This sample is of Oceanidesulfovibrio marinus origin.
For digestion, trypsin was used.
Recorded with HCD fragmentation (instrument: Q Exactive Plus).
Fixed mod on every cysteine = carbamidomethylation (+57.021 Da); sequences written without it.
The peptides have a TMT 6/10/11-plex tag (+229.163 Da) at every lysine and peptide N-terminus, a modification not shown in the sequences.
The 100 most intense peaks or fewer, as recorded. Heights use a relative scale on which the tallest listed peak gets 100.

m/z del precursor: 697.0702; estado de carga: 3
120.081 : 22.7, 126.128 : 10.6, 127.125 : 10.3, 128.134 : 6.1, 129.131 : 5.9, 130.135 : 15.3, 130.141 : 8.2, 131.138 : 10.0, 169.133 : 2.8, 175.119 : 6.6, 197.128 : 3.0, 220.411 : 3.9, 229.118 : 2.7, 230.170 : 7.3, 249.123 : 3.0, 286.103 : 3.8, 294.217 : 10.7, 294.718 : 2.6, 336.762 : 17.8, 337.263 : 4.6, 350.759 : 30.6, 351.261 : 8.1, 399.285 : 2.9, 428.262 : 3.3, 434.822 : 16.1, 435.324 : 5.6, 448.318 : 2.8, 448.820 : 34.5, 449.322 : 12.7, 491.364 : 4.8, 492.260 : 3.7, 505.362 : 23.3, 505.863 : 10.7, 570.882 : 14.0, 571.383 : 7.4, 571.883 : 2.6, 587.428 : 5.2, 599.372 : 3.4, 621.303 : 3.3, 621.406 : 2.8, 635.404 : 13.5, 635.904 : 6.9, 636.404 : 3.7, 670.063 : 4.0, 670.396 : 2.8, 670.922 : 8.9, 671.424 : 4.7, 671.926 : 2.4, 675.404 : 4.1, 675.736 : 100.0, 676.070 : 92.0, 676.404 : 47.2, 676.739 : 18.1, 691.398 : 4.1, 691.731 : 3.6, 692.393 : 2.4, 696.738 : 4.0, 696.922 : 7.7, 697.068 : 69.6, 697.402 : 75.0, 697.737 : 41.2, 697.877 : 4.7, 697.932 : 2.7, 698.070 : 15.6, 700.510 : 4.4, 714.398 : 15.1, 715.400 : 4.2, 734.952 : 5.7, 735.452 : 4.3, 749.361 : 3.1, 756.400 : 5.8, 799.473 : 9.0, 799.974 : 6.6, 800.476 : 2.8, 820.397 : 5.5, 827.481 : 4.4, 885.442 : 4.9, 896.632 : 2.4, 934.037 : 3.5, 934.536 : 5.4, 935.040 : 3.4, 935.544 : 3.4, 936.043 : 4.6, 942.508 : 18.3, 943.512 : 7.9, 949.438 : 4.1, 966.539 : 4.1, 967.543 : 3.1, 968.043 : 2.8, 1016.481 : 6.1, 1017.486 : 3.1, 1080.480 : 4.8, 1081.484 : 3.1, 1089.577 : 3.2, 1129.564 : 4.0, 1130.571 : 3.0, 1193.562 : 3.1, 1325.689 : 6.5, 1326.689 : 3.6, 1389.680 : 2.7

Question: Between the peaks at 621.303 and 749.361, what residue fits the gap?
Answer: Observed 128.058, residue mass 128.059, matched to glutamine (Q).

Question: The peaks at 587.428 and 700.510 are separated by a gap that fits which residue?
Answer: Spacing 113.082 -> leucine or isoleucine (L/I), residue mass 113.084.

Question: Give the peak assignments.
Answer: 175.119 [y1 +R]; 492.260 [y4 +VM[Oxidation]A]; 621.303 [y5 +E]; 749.361 [y6 +Q]; 820.397 [y7 +A]; 949.438 [y8 +E]; 1080.480 [y9 +M]; 1193.562 [y10 +I]; 1389.680 [y12 +PV]; 587.428 [b1 +K]; 294.217 [b1²⁺]; 700.510 [b2 +I]; 350.759 [b2²⁺]; 399.285 [b3²⁺ +P]; 896.632 [b4 +V]; 448.820 [b4²⁺]; 505.362 [b5²⁺ +I]; 570.882 [b6²⁺ +M]; 635.404 [b7²⁺ +E]; 670.922 [b8²⁺ +A]; 734.952 [b9²⁺ +Q]; 799.473 [b10²⁺ +E]; 428.262 [y4-CH4SO]; 756.400 [y7-CH4SO]; 885.442 [y8-CH4SO]; 1016.481 [y9-CH4SO]; 1129.564 [y10-CH4SO]; 1325.689 [y12-CH4SO]; 675.736 [p-CH4SO³⁺]; 691.398 [p-NH3³⁺]; 697.068 [p³⁺]; 230.170 [tag ion]; 126.128 [tag reporter]; 127.125 [tag reporter]; 128.134 [tag reporter]; 129.131 [tag reporter]; 130.135 [tag reporter]; 130.141 [tag reporter]; 131.138 [tag reporter]; 294.718 [b1²⁺ 13C]; 351.261 [b2²⁺ 13C]; 449.322 [b4²⁺ 13C]; 505.863 [b5²⁺ 13C]; 571.383 [b6²⁺ 13C]; 571.883 [b6²⁺ 13C2]; 635.904 [b7²⁺ 13C]; 636.404 [b7²⁺ 13C2]; 671.424 [b8²⁺ 13C]; 671.926 [b8²⁺ 13C2]; 676.070 [p-CH4SO³⁺ 13C]; 676.404 [p-CH4SO³⁺ 13C2]; 676.739 [p-CH4SO³⁺ 13C3]; 691.731 [p-NH3³⁺ 13C]; 697.402 [p³⁺ 13C]; 697.737 [p³⁺ 13C2]; 698.070 [p³⁺ 13C3]; 735.452 [b9²⁺ 13C]; 799.974 [b10²⁺ 13C]; 800.476 [b10²⁺ 13C2]; 1017.486 [y9-CH4SO 13C]; 1081.484 [y9 13C]; 1130.571 [y10-CH4SO 13C]; 1326.689 [y12-CH4SO 13C]

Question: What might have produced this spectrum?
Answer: KIPVIMEAQEVM[Oxidation]AR
Certainty: confident, 99%
Other possibilities: none found

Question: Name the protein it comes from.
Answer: Small ribosomal subunit protein uS4 (rpsD, A0A6P1ZCP6), residues 153 to 166.

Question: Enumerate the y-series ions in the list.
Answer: y1, y4, y5, y6, y7, y8, y9, y10 and y12.

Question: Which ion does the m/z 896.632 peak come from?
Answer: At m/z 896.632: b4, corresponding to the first 4 residues (KIPV), charge 1+.